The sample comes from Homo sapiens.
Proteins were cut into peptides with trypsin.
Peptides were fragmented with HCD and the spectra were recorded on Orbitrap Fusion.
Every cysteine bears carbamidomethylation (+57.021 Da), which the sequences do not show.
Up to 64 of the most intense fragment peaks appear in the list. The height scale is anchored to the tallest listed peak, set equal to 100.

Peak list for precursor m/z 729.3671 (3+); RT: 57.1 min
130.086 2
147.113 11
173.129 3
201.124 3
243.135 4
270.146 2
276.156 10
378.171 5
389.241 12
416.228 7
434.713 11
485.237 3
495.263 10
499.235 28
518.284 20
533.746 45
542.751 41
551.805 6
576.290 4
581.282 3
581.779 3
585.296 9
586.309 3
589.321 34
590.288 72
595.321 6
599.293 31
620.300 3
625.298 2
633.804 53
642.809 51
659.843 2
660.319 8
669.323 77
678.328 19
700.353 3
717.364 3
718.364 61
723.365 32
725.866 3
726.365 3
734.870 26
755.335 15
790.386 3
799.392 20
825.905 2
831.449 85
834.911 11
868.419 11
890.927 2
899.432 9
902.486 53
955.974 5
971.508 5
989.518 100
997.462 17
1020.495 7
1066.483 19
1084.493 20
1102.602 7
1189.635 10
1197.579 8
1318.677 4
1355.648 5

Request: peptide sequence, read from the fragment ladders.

The neutral mass calculated from the precursor m/z 729.3671 and charge 3+ is 2185.079 Da.

With water plus a proton (19.018) as the starting point, the y ladder from the C-terminus reads:
y1 147.113: +128.095 = K
y2 276.156: +129.043 = E
y3 389.241: +113.085 = L/I
y4 518.284: +129.043 = E
y5 589.321: +71.037 = A
y6 718.364: +129.043 = E
y7 831.449: +113.085 = L/I
y8 902.486: +71.037 = A
y9 989.518: +87.032 = S
y10 1102.602: +113.084 = L/I
y11 1189.635: +87.033 = S
y12 1318.677: +129.042 = E
Between the last y ion and the whole peptide (MH+): 867.41 = a stretch of undetermined residues

With a proton (1.007) as the starting point, the b ladder from the N-terminus reads:
b? 755.335: +754.328 = a stretch of undetermined residues
b? 868.419: +113.084 = L/I
b? 997.462: +129.043 = E
b? 1084.493: +87.031 = S
b? 1197.579: +113.086 = L/I
b? 1355.648: +158.069 = perhaps A + S, or G + T (order unknown)

Reading, N- to C-terminus: [754.328]LESLSALEAELEK (unresolved stretches are given as masses). L = Leu or Ile.

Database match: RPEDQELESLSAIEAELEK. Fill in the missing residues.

The gap of 754.328 is RPEDQE, calculated 754.325.
Its calculated mass is 2185.075 Da, and the precursor gives 2185.079.

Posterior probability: 0.95
Peak annotations: y1 (147.113); y2 (276.156); y3 (389.241); y4 (518.284); y5 (589.321); y6 (718.364); y7 (831.449); y7^2 (416.228); y8 (902.486); y9 (989.518); y9^2 (495.263); y10 (1102.602); y10^2 (551.805); y11 (1189.635); y11^2 (595.321); y12 (1318.677); y12^2 (659.843); b6 (755.335); b6^2 (378.171); b7 (868.419); b7^2 (434.713); b8 (997.462); b8^2 (499.235); b9 (1084.493); b9^2 (542.751); b10 (1197.579); b10^2 (599.293); b11^2 (642.809); b12 (1355.648); b12^2 (678.328); b13^2 (734.870); b14^2 (799.392); b15^2 (834.911); b16^2 (899.432); b17^2 (955.974); b18^2 (1020.495); y1-NH3 (130.086); y6-H2O (700.353); y9-H2O (971.508); b9-H2O (1066.483); b9-H2O^2 (533.746); b10-H2O^2 (590.288); b11-H2O^2 (633.804); b12-H2O^2 (669.323); b13-H2O^2 (725.866); b14-H2O^2 (790.386); b15-H2O^2 (825.905); p-H2O^3 (723.365); internal SL-CO (173.129); internal SL (201.124); internal EL (243.135); b13-H2O^2 M+1 (726.365)